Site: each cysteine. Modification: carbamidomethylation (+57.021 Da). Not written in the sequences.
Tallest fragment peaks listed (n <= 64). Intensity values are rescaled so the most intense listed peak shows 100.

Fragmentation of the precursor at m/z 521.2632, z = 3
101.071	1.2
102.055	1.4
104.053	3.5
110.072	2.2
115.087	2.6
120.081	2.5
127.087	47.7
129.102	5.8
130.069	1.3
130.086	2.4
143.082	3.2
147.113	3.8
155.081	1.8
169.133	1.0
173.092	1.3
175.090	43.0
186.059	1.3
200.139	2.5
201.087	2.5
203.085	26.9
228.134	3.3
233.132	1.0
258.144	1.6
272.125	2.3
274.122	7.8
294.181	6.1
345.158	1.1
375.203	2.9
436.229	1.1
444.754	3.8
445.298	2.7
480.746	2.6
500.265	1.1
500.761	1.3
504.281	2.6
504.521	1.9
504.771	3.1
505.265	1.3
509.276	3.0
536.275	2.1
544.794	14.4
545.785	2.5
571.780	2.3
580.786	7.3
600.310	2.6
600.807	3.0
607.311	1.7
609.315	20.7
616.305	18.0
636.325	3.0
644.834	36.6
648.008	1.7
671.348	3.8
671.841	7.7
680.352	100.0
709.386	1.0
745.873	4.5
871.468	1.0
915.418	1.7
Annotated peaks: 147.113 y1+; 444.754 y8++; 509.276 y9++; 544.794 y10++; 609.315 y11++; 644.834 y12++; 680.352 y13++; 745.873 y14++; 203.085 b2+; 274.122 b3+; 345.158 b4+; 129.102 y1-H2O+; 130.086 y1-NH3+; 200.139 y2-H2O+; 871.468 y8-NH3+; 500.265 y9-H2O++; 500.761 y9-NH3++; 536.275 y10-NH3++; 600.310 y11-H2O++; 600.807 y11-NH3++; 636.325 y12-NH3++; 671.348 y13-H2O++; 671.841 y13-NH3++; 175.090 a2+; 115.087 internal AA-CO; 143.082 internal AA; 173.092 internal AE-CO; 201.087 internal AE; 272.125 internal AAE; 102.055 Imm-E; 104.053 Imm-M
Top hit: AMAAEAEASREARAK (99%)
Matched intensity: 72%; Bonds covered: 8 of 14; Source protein: Stomatin (STOM, P27105); Taxon: Homo sapiens; Precursor neutral mass: 1560.768 Da; Residues whose order the peaks leave open: A8-A14

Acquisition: The biological source of the sample is Homo sapiens. enzyme=trypsin. Fragmentation: HCD.